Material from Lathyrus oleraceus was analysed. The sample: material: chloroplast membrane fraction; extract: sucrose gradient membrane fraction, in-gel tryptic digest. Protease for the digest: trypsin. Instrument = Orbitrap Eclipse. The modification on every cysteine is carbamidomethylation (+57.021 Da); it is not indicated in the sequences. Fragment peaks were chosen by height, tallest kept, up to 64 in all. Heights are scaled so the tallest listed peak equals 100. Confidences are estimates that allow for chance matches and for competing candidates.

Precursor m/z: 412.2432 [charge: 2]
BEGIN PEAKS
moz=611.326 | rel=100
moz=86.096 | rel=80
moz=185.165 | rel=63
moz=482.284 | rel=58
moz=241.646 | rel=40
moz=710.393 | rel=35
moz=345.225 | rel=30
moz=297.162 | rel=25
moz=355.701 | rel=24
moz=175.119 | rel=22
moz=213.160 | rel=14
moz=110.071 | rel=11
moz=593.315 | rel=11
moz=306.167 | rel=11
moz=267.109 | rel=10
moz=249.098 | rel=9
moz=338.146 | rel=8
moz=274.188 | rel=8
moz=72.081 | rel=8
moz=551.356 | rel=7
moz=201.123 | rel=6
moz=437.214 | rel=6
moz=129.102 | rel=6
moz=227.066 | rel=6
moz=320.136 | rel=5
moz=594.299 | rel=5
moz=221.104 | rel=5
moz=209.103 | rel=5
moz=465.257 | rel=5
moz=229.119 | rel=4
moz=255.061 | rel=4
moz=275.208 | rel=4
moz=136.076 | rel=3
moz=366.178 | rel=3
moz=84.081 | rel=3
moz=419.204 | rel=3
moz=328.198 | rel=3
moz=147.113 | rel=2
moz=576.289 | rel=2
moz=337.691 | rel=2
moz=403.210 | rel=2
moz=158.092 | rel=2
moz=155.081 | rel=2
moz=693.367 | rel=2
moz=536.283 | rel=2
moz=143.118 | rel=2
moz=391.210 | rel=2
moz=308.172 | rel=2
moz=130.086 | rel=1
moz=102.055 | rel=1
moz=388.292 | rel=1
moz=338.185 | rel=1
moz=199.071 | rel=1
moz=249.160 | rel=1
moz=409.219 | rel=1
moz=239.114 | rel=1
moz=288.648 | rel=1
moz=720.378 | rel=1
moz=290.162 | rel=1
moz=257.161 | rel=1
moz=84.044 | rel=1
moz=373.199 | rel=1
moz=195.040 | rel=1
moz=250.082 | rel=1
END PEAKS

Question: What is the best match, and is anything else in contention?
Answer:
* IVEHAVR - secure

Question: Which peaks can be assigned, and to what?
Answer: 175.119 = y1, 274.188 = y2, 345.225 = y3, 482.284 = y4, 241.646 = y4++, 611.326 = y5, 306.167 = y5++, 710.393 = y6, 355.701 = y6++, 213.160 = b2, 158.092 = y1-NH3, 257.161 = y2-NH3, 328.198 = y3-NH3, 465.257 = y4-NH3, 593.315 = y5-H2O, 594.299 = y5-NH3, 297.162 = y5-H2O++, 693.367 = y6-NH3, 185.165 = a2, 201.123 = VE-CO internal, 209.103 = HA internal, 229.119 = VE internal, 239.114 = EH-CO internal, 249.098 = EH-H2O internal, 267.109 = EH internal, 308.172 = HAV internal, 320.136 = EHA-H2O internal, 338.146 = EHA internal, 366.178 = VEH internal, 437.214 = VEHA internal, 72.081 = V immonium, 84.044 = E-H2O immonium, 86.096 = L/I immonium, 102.055 = E immonium, 110.071 = H immonium

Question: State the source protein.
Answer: Large ribosomal subunit protein uL13c (KIW84_044098, A0A9D4XGX6, Pisum sativum), residues 191 to 197.